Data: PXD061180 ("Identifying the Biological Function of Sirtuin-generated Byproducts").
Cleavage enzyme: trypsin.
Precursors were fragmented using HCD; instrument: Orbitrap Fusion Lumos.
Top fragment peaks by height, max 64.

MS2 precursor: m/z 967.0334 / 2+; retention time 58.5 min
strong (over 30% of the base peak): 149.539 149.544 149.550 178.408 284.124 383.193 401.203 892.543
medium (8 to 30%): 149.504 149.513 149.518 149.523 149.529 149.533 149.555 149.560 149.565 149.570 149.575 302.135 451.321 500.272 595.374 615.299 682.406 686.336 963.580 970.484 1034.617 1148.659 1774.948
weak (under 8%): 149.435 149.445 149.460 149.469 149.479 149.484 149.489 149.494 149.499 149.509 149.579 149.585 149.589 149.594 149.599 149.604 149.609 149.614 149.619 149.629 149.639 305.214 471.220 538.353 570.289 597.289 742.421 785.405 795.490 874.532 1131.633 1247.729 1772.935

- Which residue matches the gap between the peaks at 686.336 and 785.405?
  The residue mass of valine (V) is 99.068, which matches the gap of 99.069.

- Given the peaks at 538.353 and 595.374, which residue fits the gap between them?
  gap=57.021; residue=glycine (G); residue mass=57.021

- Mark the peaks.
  {"y(6)": 892.543, "b(4)-H2O": 383.193, "b(4)": 401.203, "b(3)-H2O": 284.124, "y(7)": 963.580, "b(7)": 686.336, "b(5)": 500.272, "b(10)": 970.484, "y(4)": 682.406, "y(9)": 1148.659, "b(3)": 302.135, "y(3)": 595.374, "y(1)": 451.321, "y(8)": 1034.617, "b(6)": 615.299, "y(10)": 1247.729, "b(8)": 785.405, "y(2)": 538.353, "y(6)-H2O": 874.532, "b(6)-H2O": 597.289, "y(5)": 795.490, "y(9)-NH3": 1131.633, "intact tag": 305.214}

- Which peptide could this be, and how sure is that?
  [+42.0106]-SATVVDAVNAAPLSGSK[+304.2071]
Match confidence: 99%
Competing matches: none in contention

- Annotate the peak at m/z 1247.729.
  You are looking at y(10) at m/z 1247.729, which corresponds to the last 10 residues (VNAAPLSGSK), charge 1+.

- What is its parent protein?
  Pre-mRNA-splicing factor SLU7 (SLU7, O95391), residues 2 to 18.

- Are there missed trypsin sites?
  None.